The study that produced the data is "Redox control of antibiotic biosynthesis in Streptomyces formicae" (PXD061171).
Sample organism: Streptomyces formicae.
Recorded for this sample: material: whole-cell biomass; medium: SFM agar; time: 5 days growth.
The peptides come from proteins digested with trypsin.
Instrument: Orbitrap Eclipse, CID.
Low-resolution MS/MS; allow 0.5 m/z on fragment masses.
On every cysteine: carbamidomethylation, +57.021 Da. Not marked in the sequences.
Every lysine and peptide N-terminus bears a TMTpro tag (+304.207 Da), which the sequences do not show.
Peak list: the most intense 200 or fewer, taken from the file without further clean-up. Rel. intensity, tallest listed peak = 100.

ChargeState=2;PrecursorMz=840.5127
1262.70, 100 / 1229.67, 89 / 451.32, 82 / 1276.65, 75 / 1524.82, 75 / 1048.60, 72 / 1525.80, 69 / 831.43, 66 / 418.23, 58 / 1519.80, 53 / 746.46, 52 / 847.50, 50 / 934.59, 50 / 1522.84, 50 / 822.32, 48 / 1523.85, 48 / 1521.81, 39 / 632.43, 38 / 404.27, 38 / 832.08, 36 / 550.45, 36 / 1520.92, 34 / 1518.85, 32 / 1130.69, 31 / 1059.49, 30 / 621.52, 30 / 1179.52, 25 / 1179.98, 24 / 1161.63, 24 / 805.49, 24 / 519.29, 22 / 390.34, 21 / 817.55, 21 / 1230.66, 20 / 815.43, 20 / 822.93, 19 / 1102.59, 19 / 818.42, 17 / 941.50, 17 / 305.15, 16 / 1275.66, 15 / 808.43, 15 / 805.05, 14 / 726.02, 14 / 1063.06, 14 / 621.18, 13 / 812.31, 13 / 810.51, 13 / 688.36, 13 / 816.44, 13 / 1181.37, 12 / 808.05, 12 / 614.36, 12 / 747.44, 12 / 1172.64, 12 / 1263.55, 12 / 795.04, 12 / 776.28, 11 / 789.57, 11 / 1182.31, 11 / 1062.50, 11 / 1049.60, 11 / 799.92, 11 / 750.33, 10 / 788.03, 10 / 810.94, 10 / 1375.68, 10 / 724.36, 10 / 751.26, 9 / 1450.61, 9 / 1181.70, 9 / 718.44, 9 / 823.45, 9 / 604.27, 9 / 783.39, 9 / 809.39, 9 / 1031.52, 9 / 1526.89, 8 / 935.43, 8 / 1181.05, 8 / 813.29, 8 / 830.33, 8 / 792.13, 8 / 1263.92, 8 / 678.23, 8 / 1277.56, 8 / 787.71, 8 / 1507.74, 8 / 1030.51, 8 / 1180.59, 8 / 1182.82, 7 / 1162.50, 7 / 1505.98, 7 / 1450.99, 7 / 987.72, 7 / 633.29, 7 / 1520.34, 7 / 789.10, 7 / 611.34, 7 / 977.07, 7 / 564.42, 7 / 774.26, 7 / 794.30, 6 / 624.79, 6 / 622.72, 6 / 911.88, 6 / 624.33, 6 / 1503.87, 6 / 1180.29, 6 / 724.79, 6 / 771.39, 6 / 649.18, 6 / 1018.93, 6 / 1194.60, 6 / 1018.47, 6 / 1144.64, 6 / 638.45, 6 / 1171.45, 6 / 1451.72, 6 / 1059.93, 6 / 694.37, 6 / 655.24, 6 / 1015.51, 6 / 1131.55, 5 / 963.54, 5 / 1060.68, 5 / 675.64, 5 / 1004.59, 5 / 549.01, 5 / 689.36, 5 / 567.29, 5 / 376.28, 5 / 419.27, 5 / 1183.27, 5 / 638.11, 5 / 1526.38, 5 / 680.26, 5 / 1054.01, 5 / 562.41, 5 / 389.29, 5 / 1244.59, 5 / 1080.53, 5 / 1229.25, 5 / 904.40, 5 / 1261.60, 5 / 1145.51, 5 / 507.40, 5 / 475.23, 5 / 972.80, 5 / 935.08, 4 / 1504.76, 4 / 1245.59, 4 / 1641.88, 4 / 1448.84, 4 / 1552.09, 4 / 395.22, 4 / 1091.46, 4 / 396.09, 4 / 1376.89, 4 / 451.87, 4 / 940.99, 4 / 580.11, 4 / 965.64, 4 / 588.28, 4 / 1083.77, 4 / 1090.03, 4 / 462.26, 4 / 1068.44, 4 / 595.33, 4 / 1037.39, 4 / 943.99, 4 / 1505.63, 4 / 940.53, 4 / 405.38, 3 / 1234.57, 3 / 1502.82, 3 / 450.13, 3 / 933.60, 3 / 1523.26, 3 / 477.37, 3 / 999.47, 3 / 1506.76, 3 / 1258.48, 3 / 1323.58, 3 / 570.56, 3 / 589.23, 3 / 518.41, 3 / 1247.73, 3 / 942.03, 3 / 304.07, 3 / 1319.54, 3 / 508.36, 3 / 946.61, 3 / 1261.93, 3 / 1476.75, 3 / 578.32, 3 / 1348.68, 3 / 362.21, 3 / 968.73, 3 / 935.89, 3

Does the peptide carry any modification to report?
No, none to report.

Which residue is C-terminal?
K, lysine.

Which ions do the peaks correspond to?
ion	m/z
y1 +K	451.32
y2 +V	550.45
y3 +A	621.52
y4 +E	750.33
y5 +P	847.50
y6 +S	934.59
y7 +N	1048.60
y8 +I	1161.63
y9 +T	1262.70
b1 +I	418.23
b2 +T	519.29
b3 +I	632.43
b4 +N	746.46
b7 +SPE	1059.49
b8 +A	1130.69
b9 +V	1229.67
y7-NH3	1031.52
y8-NH3	1144.64
b3-H2O	614.36
b5-H2O	815.43
a1	390.34
a4	718.44
a5	805.49
a8	1102.59
p-H2O^2	831.43
b1 13C	419.27
b3 13C	633.29
b4 13C	747.44
y7 13C	1049.60
b8 13C	1131.55
y8-NH3 13C	1145.51
y8 13C	1162.50
b9 13C	1230.66
y9 13C	1263.55

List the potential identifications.
ITINSPEAVK - 0.99

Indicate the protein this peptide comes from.
Maltose/maltodextrin ABC transporter, substrate binding periplasmic protein MalE (KY5_2223, A0A291Q685), residues 226 to 235.